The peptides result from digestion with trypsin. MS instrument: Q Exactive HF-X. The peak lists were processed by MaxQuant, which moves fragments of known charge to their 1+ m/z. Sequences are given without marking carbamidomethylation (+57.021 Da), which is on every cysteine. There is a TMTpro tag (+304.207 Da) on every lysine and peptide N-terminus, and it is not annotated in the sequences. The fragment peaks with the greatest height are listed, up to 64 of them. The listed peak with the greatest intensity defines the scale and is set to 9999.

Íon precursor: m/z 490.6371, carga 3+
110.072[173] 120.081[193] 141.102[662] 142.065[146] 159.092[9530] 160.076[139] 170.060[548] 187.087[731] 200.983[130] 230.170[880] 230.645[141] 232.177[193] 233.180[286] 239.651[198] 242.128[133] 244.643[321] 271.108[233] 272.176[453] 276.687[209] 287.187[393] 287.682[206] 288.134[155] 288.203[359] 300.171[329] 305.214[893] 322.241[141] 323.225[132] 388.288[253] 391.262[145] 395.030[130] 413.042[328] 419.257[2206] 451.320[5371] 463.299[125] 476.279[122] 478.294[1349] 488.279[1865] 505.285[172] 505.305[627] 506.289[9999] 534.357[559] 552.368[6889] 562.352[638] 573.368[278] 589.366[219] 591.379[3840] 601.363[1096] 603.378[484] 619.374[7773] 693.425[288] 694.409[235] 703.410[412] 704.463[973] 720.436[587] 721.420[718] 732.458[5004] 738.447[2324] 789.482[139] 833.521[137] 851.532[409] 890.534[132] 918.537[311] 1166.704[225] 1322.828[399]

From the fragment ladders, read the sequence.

Converting the precursor at m/z 490.6371 (3+) to neutral mass gives 1468.889 Da.

The y-ion series, read from the C-terminus, with a start of 19.018 (water plus a proton):
y1 451.320: +432.302 = K(+304.21)
y2 552.368: +101.048 = T
y3 738.447: +186.079 = W
y4 851.532: +113.085 = L/I
Last y ion to whole peptide (MH+): 618.36 = tentatively Q + W, after taking off the terminal +304.21, order unknown

b ladder from the N-terminus, baseline proton = 1.007:
b1 419.257: +418.250 = N with the terminal +304.21
b2 506.289: +87.032 = S
b3 619.374: +113.085 = L/I
b4 732.458: +113.084 = L/I
b5 918.537: +186.079 = W
End of the b ladder to MH+ - H2O: 533.35 = tentatively K(+304.21) + T, order unknown

The match is NSILWTK (calculated mass 1468.890 Da). The steps do not tell L from I, so the letters chosen there are not shown by the ladders.

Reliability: 0.99
Fragment assignments: y1+ 451.320, y2+ 552.368, y2++ 276.687, y3+ 738.447, y4+ 851.532, b1+ 419.257, b2+ 506.289, b3+ 619.374, b4+ 732.458, b5+ 918.537, y2-H2O+ 534.357, y3-H2O+ 720.436, y3-NH3+ 721.420, y4-H2O+ 833.521, b2-H2O+ 488.279, b3-H2O+ 601.363, a1+ 391.262, a2+ 478.294, a3+ 591.379, a4+ 704.463, a5+ 890.534, int(LW-CO) 272.176, int(WT) 288.134, int(LW) 300.171, Imm-W 159.092, whole tag 305.214